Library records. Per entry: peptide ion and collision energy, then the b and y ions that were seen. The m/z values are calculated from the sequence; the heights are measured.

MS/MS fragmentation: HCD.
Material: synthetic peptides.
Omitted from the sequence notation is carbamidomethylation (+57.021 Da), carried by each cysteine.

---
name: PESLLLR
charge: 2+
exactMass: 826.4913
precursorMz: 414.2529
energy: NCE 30
mzs: [175.119, 227.103, 288.203, 314.135, 401.287, 427.219, 514.371, 540.303, 601.403, 730.446]
intensities: [1506, 2629, 511, 657, 1144, 219, 952, 120, 9999, 7323]
ion: ["y1", "b2", "y2", "b3", "y3", "b4", "y4", "b5", "y5", "y6"]

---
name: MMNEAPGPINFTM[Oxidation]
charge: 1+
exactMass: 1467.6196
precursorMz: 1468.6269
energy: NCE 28
mzs: [166.053, 263.088, 267.101, 377.131, 506.174, 528.212, 577.211, 731.285, 738.349, 795.371, 892.423, 941.422, 963.460, 1055.465, 1092.503, 1202.533, 1303.581]
intensities: [73, 59, 242, 79, 197, 314, 337, 156, 1066, 243, 9999, 538, 1091, 97, 99, 302, 164]
ion: ["y1", "b2", "y2", "b3", "b4", "y4", "b5", "b7", "y6", "y7", "y8", "b9", "y9", "b10", "y10", "b11", "b12"]

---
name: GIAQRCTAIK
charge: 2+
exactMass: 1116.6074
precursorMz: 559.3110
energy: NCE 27
mzs: [147.113, 171.113, 242.150, 260.197, 331.234, 370.208, 394.198, 429.716, 432.282, 438.740, 474.258, 486.258, 526.310, 592.312, 686.340, 748.413, 787.388, 858.425, 876.472, 947.509, 971.509]
intensities: [7690, 1406, 464, 3462, 901, 151, 824, 3381, 289, 507, 3549, 802, 450, 495, 308, 603, 1094, 8808, 671, 1716, 9999]
ion: ["y1", "b2", "b3", "y2", "y3", "b4", "b7++", "b8++", "y4", "y7++", "y8++", "b9++", "b5", "y5", "b6", "y6", "b7", "b8", "y7", "y8", "b9"]

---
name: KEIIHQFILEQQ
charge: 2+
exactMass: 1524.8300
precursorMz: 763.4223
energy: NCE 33
mzs: [147.076, 258.145, 275.135, 375.219, 448.753, 484.313, 505.295, 517.262, 621.372, 626.358, 749.430]
intensities: [9999, 613, 1219, 2489, 2052, 736, 799, 231, 2140, 341, 1316]
ion: ["y1", "b2", "y2", "b6++", "b7++", "b4", "b8++", "y4", "b5", "b10++", "b6"]

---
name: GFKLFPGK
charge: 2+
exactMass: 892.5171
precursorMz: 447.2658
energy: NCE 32
mzs: [147.113, 204.134, 205.097, 301.187, 333.192, 345.221, 418.755, 446.276, 448.255, 561.340, 593.345, 689.434, 747.419]
intensities: [1565, 1661, 505, 9999, 373, 1483, 445, 1412, 3230, 2215, 1066, 2156, 184]
ion: ["y1", "y2", "b2", "y3", "b3", "y6++", "y7++", "b4", "y4", "y5", "b5", "y6", "b7"]

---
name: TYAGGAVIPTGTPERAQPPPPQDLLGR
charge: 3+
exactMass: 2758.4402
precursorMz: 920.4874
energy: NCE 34
mzs: [175.119, 232.140, 265.118, 336.155, 345.224, 393.177, 399.727, 448.253, 450.198, 458.309, 496.780, 521.235, 545.306, 573.336, 620.304, 722.905, 733.388, 798.447, 835.952, 886.476, 895.500, 914.987, 965.511, 992.552, 1014.037, 1070.579, 1089.605, 1120.113, 1155.632, 1184.143, 1212.653, 1217.664, 1248.172, 1288.701, 1670.850]
intensities: [582, 187, 1665, 400, 151, 117, 71, 262, 198, 2457, 213, 999, 296, 144, 748, 576, 137, 231, 539, 130, 410, 385, 361, 980, 9999, 2783, 1398, 1437, 371, 398, 1063, 115, 933, 207, 51]
ion: ["y1", "y2", "b2", "b3", "y3", "b4", "y7++", "y8++", "b5", "y4", "y9++", "b6", "y10++", "y5", "b7", "y13++", "b8", "y7", "y15++", "y16++", "y8", "y17++", "y18++", "y9", "y19++", "y20++", "y10", "y21++", "y22++", "y23++", "y24++", "y11", "y25++", "y12", "b17"]

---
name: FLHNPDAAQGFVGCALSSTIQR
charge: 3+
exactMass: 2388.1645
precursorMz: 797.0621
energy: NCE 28
mzs: [175.119, 303.178, 398.219, 416.262, 433.711, 497.741, 512.262, 517.309, 526.251, 599.786, 604.341, 649.320, 677.831, 691.373, 724.341, 793.364, 795.378, 804.457, 866.416, 875.495, 994.474, 1035.525, 1051.496, 1092.547, 1191.615, 1198.564, 1297.632, 1354.654, 1395.705]
intensities: [960, 1022, 716, 870, 205, 671, 1295, 956, 2780, 1705, 3462, 412, 328, 7529, 257, 294, 1127, 5224, 1372, 3615, 1515, 2549, 3032, 9999, 2737, 2839, 867, 718, 416]
ion: ["y1", "y2", "b3", "y3", "b8++", "b9++", "b4", "y4", "b10++", "b11++", "y5", "b12++", "b13++", "y6", "b6", "b15++", "b7", "y7", "b8", "y8", "b9", "y9", "b10", "y10", "y11", "b11", "b12", "b13", "y13"]

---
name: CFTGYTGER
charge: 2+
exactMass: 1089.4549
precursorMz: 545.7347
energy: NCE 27
mzs: [175.119, 308.106, 361.183, 392.185, 409.154, 462.231, 466.175, 625.294, 682.315, 783.363, 930.432]
intensities: [526, 2510, 874, 168, 1322, 1719, 117, 1022, 4289, 9999, 991]
ion: ["y1", "b2", "y3", "y7++", "b3", "y4", "b4", "y5", "y6", "y7", "y8"]

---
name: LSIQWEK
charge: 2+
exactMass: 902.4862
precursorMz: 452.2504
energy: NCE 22
mzs: [147.113, 201.123, 276.155, 314.207, 352.192, 395.708, 442.266, 462.235, 590.293, 703.377, 790.409]
intensities: [950, 4340, 369, 113, 1839, 428, 266, 1461, 3139, 8266, 9999]
ion: ["y1", "b2", "y2", "b3", "y5++", "y6++", "b4", "y3", "y4", "y5", "y6"]

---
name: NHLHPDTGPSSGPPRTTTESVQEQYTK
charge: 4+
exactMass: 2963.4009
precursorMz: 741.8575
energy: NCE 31
mzs: [147.113, 248.160, 251.630, 252.109, 357.670, 365.193, 398.695, 408.193, 411.224, 436.704, 448.230, 485.230, 502.252, 528.747, 539.282, 556.267, 572.263, 588.964, 600.773, 661.649, 668.325, 690.659, 698.343, 714.332, 796.384, 815.379, 821.726, 834.415, 867.412, 872.401, 882.942, 895.452, 911.453, 927.448, 954.969, 982.484, 991.969, 998.485, 1035.485, 1047.011, 1075.522, 1085.020, 1126.046, 1183.559, 1213.570, 1232.085]
intensities: [1753, 2883, 364, 4958, 3840, 5141, 493, 1106, 2663, 4055, 503, 2837, 9999, 2302, 2152, 352, 409, 579, 831, 455, 2890, 650, 4965, 1466, 4909, 994, 2549, 1248, 691, 4946, 4670, 1199, 6098, 690, 7592, 1986, 1373, 7006, 1396, 4736, 2378, 764, 1752, 1093, 721, 969]
ion: ["y1", "y2", "b4++", "b2", "b6++", "b3", "y6++", "b7++", "y3", "b8++", "y7++", "b9++", "b4", "b10++", "y4", "y9++", "b11++", "y15+++", "b12++", "b19+++", "y5", "b20+++", "y19+++", "b6", "y6", "b7", "y23+++", "y14++", "y24+++", "b8", "y15++", "y7", "y16++", "b18++", "y17++", "y8", "b19++", "y18++", "b20++", "y19++", "y20++", "b21++", "y21++", "y22++", "b23++", "y23++"]